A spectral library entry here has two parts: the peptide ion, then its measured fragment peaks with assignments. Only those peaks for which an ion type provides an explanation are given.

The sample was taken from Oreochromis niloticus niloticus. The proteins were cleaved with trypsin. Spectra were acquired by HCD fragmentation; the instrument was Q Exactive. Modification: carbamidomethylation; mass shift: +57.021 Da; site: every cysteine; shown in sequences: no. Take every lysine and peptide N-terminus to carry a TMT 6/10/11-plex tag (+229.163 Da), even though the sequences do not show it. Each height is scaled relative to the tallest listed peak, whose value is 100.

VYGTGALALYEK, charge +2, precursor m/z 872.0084
{136.0760, 8} <immonium Y>, {230.1705, 100} <cleaved tag>, {301.2441, 30} <a1>, {329.2390, 42} <b1>
{376.2762, 31} <y1>, {464.3070, 3} <a2>, {492.3028, 14} <b2>, {505.3196, 14} <y2>
{549.3240, 6} <b3>, {622.3784, 4} <a4>, {650.3720, 8} <b4>, {668.3834, 18} <y3>
{707.3944, 8} <b5>, {750.4329, 4} <a6>, {778.4318, 16} <b6>, {781.4676, 12} <y4>
{852.5053, 14} <y5>, {863.0034, 4} <prec-H2O++>, {863.5112, 5} <prec-H2O++ 13C>, {891.5161, 16} <b7>
{962.5512, 16} <b8>, {965.5908, 6} <y6>, {1036.6257, 2} <y7>, {1075.6379, 11} <b9>
{1093.6486, 6} <y8>, {1194.7042, 3} <y9>, {1238.7031, 5} <b10>, {1251.7156, 7} <y10>
{1367.7351, 4} <b11>, {1414.7799, 15} <y11>
Estimated confidence: high